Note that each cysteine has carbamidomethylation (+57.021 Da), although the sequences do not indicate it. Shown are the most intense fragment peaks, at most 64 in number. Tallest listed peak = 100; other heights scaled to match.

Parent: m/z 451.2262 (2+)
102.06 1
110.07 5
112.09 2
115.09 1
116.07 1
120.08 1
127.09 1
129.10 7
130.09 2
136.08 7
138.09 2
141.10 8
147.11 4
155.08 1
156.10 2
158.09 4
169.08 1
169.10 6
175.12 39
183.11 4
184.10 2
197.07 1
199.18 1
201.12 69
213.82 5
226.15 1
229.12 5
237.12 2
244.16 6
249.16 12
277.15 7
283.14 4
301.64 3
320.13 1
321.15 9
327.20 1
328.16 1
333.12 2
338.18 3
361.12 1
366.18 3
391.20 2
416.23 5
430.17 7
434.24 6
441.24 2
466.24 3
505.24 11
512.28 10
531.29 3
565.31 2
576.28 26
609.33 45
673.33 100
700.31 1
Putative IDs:
1) DLPANM[Oxidation]PK (99%)
Modifications: oxidation on M6 | Molecular formula: C38H64N10O13S | Monoisotopic mass: 900.4375 Da | Mass error: +0.4 ppm | Bonds covered: 6 of 7 | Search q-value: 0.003 | Neutral mass: 900.438 Da
Annotated peaks:
* 129.10 = y1-H2O
* 130.09 = y1-NH3
* 141.10 = int. PA-CO
* 147.11 = y1
* 169.10 = int. PA
* 201.12 = a2
* 226.15 = y2-H2O
* 229.12 = b2
* 244.16 = y2
* 283.14 = int. PAN
* 327.20 = y3-CH4SO
* 333.12 = int. ANM[Oxidation]
* 391.20 = y3
* 430.17 = int. PANM[Oxidation]
* 441.24 = y4-CH4SO
* 505.24 = y4
* 512.28 = y5-CH4SO
* 576.28 = y5
* 609.33 = y6-CH4SO
* 673.33 = y6

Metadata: Material from Xenopus laevis was analysed. Conditions of this sample: material: calvaria bone (frontoparietal); time: stage NF60 (metamorphic tadpole). The proteins underwent trypsin digestion. Instrument for these spectra: Q Exactive HF-X. The peak lists were processed by MaxQuant, which moves fragments of known charge to their 1+ m/z.